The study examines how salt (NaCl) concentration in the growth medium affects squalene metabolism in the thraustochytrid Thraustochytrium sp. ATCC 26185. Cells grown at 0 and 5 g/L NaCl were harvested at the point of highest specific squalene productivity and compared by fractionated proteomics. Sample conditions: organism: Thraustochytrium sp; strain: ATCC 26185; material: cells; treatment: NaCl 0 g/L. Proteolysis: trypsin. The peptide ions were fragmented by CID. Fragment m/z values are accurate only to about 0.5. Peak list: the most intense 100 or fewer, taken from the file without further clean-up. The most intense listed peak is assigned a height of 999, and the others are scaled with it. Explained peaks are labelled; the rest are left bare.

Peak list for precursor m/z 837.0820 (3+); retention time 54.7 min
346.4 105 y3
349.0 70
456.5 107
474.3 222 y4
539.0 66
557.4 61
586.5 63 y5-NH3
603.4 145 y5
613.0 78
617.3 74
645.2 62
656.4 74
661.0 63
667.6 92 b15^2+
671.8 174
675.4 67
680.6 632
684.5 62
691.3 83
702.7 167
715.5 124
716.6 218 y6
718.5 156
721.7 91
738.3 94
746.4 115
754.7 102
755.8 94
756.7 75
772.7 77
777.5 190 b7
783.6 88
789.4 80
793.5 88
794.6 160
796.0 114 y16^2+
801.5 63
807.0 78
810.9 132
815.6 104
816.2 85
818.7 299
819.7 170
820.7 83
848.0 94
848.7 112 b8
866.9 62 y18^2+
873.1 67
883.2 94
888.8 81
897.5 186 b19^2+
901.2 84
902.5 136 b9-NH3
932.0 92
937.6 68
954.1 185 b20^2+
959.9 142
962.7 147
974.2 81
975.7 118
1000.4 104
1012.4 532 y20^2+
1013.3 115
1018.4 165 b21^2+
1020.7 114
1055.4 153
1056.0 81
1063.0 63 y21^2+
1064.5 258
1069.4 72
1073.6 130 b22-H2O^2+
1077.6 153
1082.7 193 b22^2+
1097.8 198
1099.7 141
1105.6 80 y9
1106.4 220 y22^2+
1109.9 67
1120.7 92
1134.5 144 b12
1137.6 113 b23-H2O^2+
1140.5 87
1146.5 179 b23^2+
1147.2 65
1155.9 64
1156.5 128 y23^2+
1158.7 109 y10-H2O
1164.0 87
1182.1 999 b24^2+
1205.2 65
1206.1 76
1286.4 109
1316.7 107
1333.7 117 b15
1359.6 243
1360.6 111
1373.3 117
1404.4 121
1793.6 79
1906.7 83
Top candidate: VVVSTYQAASGAGAAAMEELEQQAK
Estimated confidence: 0.99
PTMs: none
Formula: C106H173N29O39S
Explained intensity: 38%
Bonds covered: 16 of 24
Order taken from the database: Y6-Q7, S10-A12, G13-A15, M17-E19